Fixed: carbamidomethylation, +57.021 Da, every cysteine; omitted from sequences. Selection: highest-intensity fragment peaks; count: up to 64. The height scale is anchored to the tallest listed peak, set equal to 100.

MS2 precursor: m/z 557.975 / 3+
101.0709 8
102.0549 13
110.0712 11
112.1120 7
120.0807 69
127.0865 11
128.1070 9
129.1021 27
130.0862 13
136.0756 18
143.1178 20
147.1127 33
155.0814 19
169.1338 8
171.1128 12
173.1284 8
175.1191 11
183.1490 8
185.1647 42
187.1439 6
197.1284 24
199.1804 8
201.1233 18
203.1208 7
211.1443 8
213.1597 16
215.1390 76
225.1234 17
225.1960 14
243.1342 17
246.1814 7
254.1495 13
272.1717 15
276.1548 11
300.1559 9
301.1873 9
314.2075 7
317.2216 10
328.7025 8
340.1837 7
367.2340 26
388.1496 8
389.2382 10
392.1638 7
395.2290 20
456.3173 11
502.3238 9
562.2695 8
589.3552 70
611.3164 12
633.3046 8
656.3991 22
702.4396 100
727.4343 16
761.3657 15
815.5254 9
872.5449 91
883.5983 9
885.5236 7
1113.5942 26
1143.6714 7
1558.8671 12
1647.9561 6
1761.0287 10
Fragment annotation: y1 147.1127, y3 317.2216, y6 656.3991, y6 2+ 328.7025, y7 727.4343, b3 392.1638, b5 562.2695, b6 633.3046, b8 761.3657, y1-H2O 129.1021, y1-NH3 130.0862, imm E 102.0549, imm F 120.0807
Peptide: (+26)-FAM(ox)LGAAGAIAPEILGK (moderate, 70%)

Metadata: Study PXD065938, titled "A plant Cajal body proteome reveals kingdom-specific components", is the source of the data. Source organism: Nicotiana benthamiana. Sample details: material: leaf nuclear fractions and isolated Cajal bodies; extract: fluorescence-activated sorted nuclei and particles, crosslink reversed; method: label-free, Orbitrap Exploris 480, top20 HCD; pooled peak list. Protease: trypsin. Fragment m/z values are singly charged equivalents where a charge could be assigned, and as recorded otherwise.